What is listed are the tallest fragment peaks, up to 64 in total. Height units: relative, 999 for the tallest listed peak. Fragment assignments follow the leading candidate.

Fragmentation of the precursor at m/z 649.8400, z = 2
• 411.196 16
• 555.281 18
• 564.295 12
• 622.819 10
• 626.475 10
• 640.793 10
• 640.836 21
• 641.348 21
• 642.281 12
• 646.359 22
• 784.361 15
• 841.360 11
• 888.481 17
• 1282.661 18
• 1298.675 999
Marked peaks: 646.359 y5; 888.481 y7; 411.196 b4; 784.361 b7; 555.281 y9-NH3^2; 640.836 p-H2O^2; 1298.675 p
Best hit: ATTHEIMGPK[+86.0368]K 30% / ATTHEIMGPKK[+86.0368] 5%
Precursor neutral mass: 1297.665 Da

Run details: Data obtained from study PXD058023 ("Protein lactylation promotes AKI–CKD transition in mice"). In terms of species, the sample is from Mus musculus. Conditions of this sample: material: kidney. Proteolysis: trypsin. Spectra were acquired on timsTOF Pro. Fragment m/z values are singly charged equivalents where a charge could be assigned, and as recorded otherwise.